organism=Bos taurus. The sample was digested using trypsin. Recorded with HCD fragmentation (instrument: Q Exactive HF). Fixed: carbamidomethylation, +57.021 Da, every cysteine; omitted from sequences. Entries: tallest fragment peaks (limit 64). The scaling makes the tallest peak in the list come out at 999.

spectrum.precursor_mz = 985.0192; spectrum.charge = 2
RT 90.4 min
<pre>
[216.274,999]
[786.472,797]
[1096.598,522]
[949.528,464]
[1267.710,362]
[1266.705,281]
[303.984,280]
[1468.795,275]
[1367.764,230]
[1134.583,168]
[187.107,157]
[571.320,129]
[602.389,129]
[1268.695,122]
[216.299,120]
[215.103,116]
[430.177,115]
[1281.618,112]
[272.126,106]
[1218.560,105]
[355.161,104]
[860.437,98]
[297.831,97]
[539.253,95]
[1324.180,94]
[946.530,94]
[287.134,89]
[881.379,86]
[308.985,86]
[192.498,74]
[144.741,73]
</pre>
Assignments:
  602.389 y(6)
  786.472 y(8) +PS
  949.528 y(9) +Y
  1096.598 y(10) +F
  1266.705 y(12) +GL
  1367.764 y(13) +T
  1468.795 y(14) +T
  215.103 b(2) +DV
  272.126 b(3) +G
  355.161 b(4)-H2O
  187.107 a(2)
  287.134 internal-GTQ
  1267.710 y(12) isotope
Peptide matches:
* DVGTQTTGLFYPSGTLLAK 0.99
Monoisotopic mass: 1968.0204 Da | Intensity explained: 55% | Backbone bonds with an ion: 9 of 18 | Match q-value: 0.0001 | Protein match: Double zinc ribbon and ankyrin repeat domains 1 (DZANK1, A0A3S5ZPC2) | Species: Bos taurus | Order taken from the database: D1-V2, T4-Q5, G8-L9, P12-S13, G14-K19